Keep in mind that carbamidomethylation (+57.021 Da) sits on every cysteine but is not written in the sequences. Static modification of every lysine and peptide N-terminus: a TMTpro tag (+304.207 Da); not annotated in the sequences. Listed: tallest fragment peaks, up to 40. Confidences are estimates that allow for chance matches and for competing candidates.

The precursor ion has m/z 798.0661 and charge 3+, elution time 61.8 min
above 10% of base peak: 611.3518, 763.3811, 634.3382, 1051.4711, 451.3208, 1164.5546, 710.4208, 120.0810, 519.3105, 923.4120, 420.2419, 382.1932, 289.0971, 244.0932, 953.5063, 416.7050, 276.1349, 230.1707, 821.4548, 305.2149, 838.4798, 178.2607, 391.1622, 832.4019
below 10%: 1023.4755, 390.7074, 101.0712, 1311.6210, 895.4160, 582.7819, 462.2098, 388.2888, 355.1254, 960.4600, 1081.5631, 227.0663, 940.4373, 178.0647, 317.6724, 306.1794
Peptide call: DVDECQLFQDQVCK
Confidence: 0.99
Monoisotopic mass: 2391.1696 Da; Mass error: +2.9 ppm; Matched intensity: 81%; Bonds covered: 13 of 13; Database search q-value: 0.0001; From protein: Latent-transforming growth factor beta-binding protein 4 (Ltbp4, Q8K4G1); Residues: 1295-1308; Protein's organism: Mus musculus; Residues whose order the peaks leave open: none
Ion assignments: imm Q at 101.07, imm F at 120.08, int QD at 244.09, int FQ at 276.13, int CQ at 289.10, cleaved tag at 305.21, y(2)^2+ at 306.18, int FQD at 391.16, b(1) at 420.24, y(1) at 451.32, b(2) at 519.31, y(2) at 611.35, b(3) at 634.34, y(3) at 710.42, b(4) at 763.38, y(4)-17 at 821.45, y(4) at 838.48, a(5) at 895.42, b(5) at 923.41, y(5) at 953.51, a(6) at 1023.48, b(6) at 1051.47, y(6) at 1081.56, b(7) at 1164.55, b(8) at 1311.62

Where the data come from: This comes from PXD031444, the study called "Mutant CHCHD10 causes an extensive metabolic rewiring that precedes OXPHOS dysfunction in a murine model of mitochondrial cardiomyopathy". Origin (species): Mus musculus. Recorded for this sample: material: heart. The peptides come from proteins digested with trypsin. Setup: Orbitrap Fusion Lumos, HCD.